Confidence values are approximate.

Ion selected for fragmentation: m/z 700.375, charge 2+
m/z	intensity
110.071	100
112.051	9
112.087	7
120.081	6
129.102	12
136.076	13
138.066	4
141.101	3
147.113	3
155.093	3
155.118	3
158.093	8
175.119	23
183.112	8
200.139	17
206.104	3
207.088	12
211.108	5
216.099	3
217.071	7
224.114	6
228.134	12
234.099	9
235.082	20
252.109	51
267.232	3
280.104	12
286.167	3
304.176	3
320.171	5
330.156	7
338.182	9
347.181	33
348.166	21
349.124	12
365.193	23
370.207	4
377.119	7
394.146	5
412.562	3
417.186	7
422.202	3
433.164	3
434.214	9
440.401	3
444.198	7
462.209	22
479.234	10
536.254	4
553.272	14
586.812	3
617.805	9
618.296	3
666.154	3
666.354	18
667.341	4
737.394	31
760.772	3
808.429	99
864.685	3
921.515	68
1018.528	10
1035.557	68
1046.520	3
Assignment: INHNIAALNTYR
Chance of being right: 0.99
Other candidates: none
Marked peaks:
110.071	imm. H
112.087	imm. R-NH3
136.076	imm. Y
158.093	y1-NH3
175.119	y1
200.139	a2
211.108	b2-NH3
216.099	internal NT
224.114	internal NH-CO
228.134	b2
252.109	internal NH
320.171	y2-H2O
338.182	y2
347.181	b3-H2O
348.166	b3-NH3
365.193	b3
370.207	internal NIAA
422.202	y3-NH3
462.209	b4-NH3
479.234	b4
553.272	y4
586.812	y10^2
666.354	y5
737.394	y6
808.429	y7
921.515	y8
1018.528	y9-NH3
1035.557	y9

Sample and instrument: Source species: Priestia megaterium NBRC 15308 = ATCC 14581. Recorded for this sample: strain: NBRC 15308 (ATCC 14581). Cleavage enzyme: trypsin. For these measurements the instrument was Q Exactive.